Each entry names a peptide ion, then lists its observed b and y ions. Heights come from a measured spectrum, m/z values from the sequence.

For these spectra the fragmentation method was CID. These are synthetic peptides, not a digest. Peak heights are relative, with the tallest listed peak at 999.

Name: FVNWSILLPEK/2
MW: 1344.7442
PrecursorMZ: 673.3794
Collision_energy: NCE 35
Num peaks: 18
247.144 110 b2
276.155 20 y2
361.187 170 b3
373.208 999 y3
486.292 969 y4
547.266 150 b4
550.311 150 y9(2+)
599.376 360 y5
634.298 90 b5
712.460 260 y6
747.382 90 b6
799.492 649 y7
860.466 430 b7
973.551 519 b8
985.572 260 y8
1099.615 609 y9
1198.683 20 y10
1199.646 40 b10

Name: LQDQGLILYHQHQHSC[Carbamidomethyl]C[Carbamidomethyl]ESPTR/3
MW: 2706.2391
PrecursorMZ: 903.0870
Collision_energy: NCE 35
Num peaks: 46
357.177 70 b3
373.219 40 y3
375.166 10 y6(2+)
455.181 20 y7(2+)
460.251 120 y4
485.235 30 b4
498.697 30 y8(2+)
542.257 40 b5
567.227 50 y9(2+)
589.294 20 y5
591.319 10 b10(2+)
631.256 30 y10(2+)
655.341 60 b6
699.786 60 y11(2+)
723.878 80 b12(2+)
749.325 60 y6
763.815 40 y12(2+)
768.425 70 b7
787.907 250 b13(2+)
832.344 320 y13(2+)
856.437 130 b14(2+)
881.509 170 b8
909.355 40 y7
913.876 150 y14(2+)
970.418 519 y15(2+)
979.968 20 b16(2+)
996.387 150 y8
1026.960 470 y16(2+)
1044.572 40 b9
1059.983 10 b17(2+)
1083.502 80 y17(2+)
1112.013 509 y18(2+)
1124.505 110 b18(2+)
1133.446 140 y9
1168.021 240 b19(2+)
1176.042 160 y19(2+)
1181.631 40 b10
1216.547 50 b20(2+)
1233.556 999 y20(2+)
1261.505 60 y10
1267.071 20 b21(2+)
1297.585 20 y21(2+)
1309.690 40 b11
1398.564 30 y11
1446.749 30 b12
1526.622 10 y12

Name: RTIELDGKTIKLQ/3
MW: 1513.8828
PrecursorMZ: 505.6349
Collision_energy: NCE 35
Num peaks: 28
147.076 30 y1
186.124 90 b3(2+)
258.156 10 b2
260.160 90 y2
301.697 20 y5(2+)
365.745 30 y6(2+)
371.240 70 b3
388.255 120 y3
393.211 10 b7(2+)
394.255 929 y7(2+)
451.769 40 y8(2+)
457.259 80 b8(2+)
500.283 120 b4
501.340 20 y4
564.325 80 b10(2+)
572.832 50 y10(2+)
602.387 549 y5
613.367 150 b5
628.372 190 b11(2+)
629.374 40 y11(2+)
679.898 20 y12(2+)
684.914 430 b12(2+)
728.394 999 b6
730.482 70 y6
785.415 120 b7
787.504 30 y7
902.531 10 y8
913.510 50 b8

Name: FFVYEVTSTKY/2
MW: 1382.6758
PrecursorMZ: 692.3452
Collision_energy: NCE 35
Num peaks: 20
295.144 410 b2
310.176 80 y2
349.690 40 y6(2+)
394.213 210 b3
411.224 50 y3
498.256 220 y4
545.277 30 y9(2+)
557.276 70 b4
599.304 270 y5
601.808 130 b10(2+)
698.372 110 y6
785.387 999 b6
827.415 230 y7
886.435 230 b7
973.467 50 b8
990.478 569 y8
1074.514 190 b9
1089.546 569 y9
1202.609 529 b10
1236.615 20 y10

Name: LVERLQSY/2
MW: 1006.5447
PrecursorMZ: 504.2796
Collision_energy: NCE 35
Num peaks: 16
182.081 380 y1
213.160 240 b2
269.113 699 y2
342.202 40 b3
370.227 30 b6(2+)
397.172 90 y3
398.203 20 y6(2+)
413.743 709 b7(2+)
447.738 40 y7(2+)
498.303 60 b4
611.388 180 b5
666.357 100 y5
739.446 999 b6
795.400 849 y6
826.478 460 b7
894.468 30 y7

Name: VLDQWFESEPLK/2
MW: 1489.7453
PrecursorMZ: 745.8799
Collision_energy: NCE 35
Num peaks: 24
213.160 40 b2
260.197 20 y2
328.187 90 b3
357.250 839 y3
456.245 110 b4
486.292 509 y4
518.261 20 y8(2+)
573.324 529 y5
582.290 60 y9(2+)
639.804 230 y10(2+)
642.325 340 b5
696.346 130 y11(2+)
702.367 500 y6
789.393 190 b6
849.435 999 y7
918.436 200 b7
1005.468 380 b8
1035.515 749 y8
1134.510 889 b9
1163.573 210 y9
1231.563 20 b10
1278.600 759 y10
1344.647 240 b11
1391.684 30 y11

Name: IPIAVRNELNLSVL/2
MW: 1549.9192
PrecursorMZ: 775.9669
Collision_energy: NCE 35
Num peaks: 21
318.202 71 y3
431.286 71 y4
545.329 107 y5
560.827 999 b10(2+)
617.369 714 b11(2+)
650.435 71 b6
658.413 107 y6
660.885 892 b12(2+)
670.898 107 y12(2+)
710.420 714 b13(2+)
719.425 178 y13(2+)
764.478 36 b7
893.520 178 b8
901.499 36 y8
1006.604 392 b9
1057.600 107 y9
1120.647 392 b10
1156.668 71 y10
1227.706 107 y11
1233.731 428 b11
1320.763 214 b12

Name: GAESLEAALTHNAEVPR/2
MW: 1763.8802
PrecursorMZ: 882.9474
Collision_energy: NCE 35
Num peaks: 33
272.172 120 y2
345.140 20 b4
371.240 210 y3
458.225 20 b5
500.283 70 y4
571.320 150 y5
587.267 40 b6
589.817 60 y11(2+)
654.339 60 y12(2+)
658.304 60 b7
685.363 380 y6
710.881 40 y13(2+)
729.341 180 b8
754.397 160 y14(2+)
795.892 10 b16(2+)
818.918 70 y15(2+)
822.422 629 y7
842.425 120 b9
854.437 40 y16(2+)
923.469 999 y8
943.473 70 b10
1036.553 699 y9
1080.532 130 b11
1107.591 480 y10
1178.628 430 y11
1194.575 120 b12
1265.612 70 b13
1307.670 240 y12
1394.655 280 b14
1420.754 20 y13
1493.723 360 b15
1507.786 10 y14
1590.776 20 b16

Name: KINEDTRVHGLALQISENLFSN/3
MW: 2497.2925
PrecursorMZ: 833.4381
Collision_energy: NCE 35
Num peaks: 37
367.161 40 y3
429.227 20 b7(2+)
478.762 10 b8(2+)
480.245 10 y4
547.291 70 b9(2+)
575.802 20 b10(2+)
594.288 10 y5
600.299 120 b5
632.344 110 b11(2+)
667.862 120 b12(2+)
701.346 10 b6
723.331 40 y6
724.404 230 b13(2+)
771.899 30 y14(2+)
788.434 320 b14(2+)
810.363 60 y7
821.433 170 y15(2+)
844.976 370 b15(2+)
888.492 120 b16(2+)
899.484 10 y16(2+)
923.447 40 y8
950.008 190 y17(2+)
953.013 240 b17(2+)
956.516 20 b8
1007.521 20 y18(2+)
1010.035 430 b18(2+)
1051.505 30 y9
1066.577 999 b19(2+)
1072.043 10 y19(2+)
1093.575 20 b9
1129.064 40 y20(2+)
1140.111 509 b20(2+)
1164.589 20 y10
1183.627 120 b21(2+)
1185.606 100 y21(2+)
1235.627 10 y11
1405.732 20 y13

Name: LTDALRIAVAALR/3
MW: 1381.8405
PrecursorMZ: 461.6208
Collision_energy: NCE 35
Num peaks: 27
215.139 160 b2
265.176 30 y5(2+)
300.695 130 y6(2+)
330.166 30 b3
335.698 40 b6(2+)
357.237 40 y7(2+)
359.240 290 y3
392.240 300 b7(2+)
401.203 30 b4
427.758 270 b8(2+)
430.277 500 y4
435.288 40 y8(2+)
477.293 270 b9(2+)
491.830 100 y9(2+)
512.811 210 b10(2+)
514.287 30 b5
527.348 230 y10(2+)
529.346 150 y5
584.862 999 y11(2+)
600.383 729 y6
604.872 30 b12(2+)
635.385 470 y12(2+)
670.388 60 b6
713.467 20 y7
783.472 80 b7
854.509 40 b8
953.578 20 b9

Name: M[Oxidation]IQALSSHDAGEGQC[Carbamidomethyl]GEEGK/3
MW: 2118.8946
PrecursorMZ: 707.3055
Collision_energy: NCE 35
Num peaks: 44
260.124 40 y5(2+)
261.127 80 b2
333.177 40 y3
340.139 10 y6(2+)
389.185 120 b3
404.169 20 y7(2+)
432.679 30 y8(2+)
442.718 20 b8(2+)
460.222 80 b4
462.219 30 y4
497.201 40 y9(2+)
500.232 50 b9(2+)
519.241 100 y5
525.711 50 y10(2+)
535.750 60 b10(2+)
561.230 30 y11(2+)
564.261 50 b11(2+)
573.307 100 b5
618.743 10 y12(2+)
628.782 190 b12(2+)
657.293 30 b13(2+)
660.339 30 b6
679.272 160 y6
687.273 90 y13(2+)
721.322 30 b14(2+)
730.789 100 y14(2+)
774.305 370 y15(2+)
801.338 50 b15(2+)
807.330 40 y7
829.849 20 b16(2+)
830.847 270 y16(2+)
864.352 220 y8
866.366 609 y17(2+)
894.370 60 b17(2+)
930.395 999 y18(2+)
958.891 100 b18(2+)
986.937 70 y19(2+)
993.394 40 y9
1050.416 80 y10
1070.494 50 b10
1121.453 40 y11
1127.515 20 b11
1236.480 20 y12
1256.558 40 b12

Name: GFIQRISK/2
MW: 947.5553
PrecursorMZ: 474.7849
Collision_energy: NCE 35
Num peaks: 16
147.113 70 y1
205.097 220 b2
234.145 250 y2
301.674 10 b5(2+)
316.198 20 y5(2+)
318.181 120 b3
347.229 80 y3
372.740 999 y6(2+)
401.732 40 b7(2+)
446.240 120 b4
503.330 300 y4
602.341 210 b5
631.389 739 y5
715.425 529 b6
744.473 519 y6
802.457 509 b7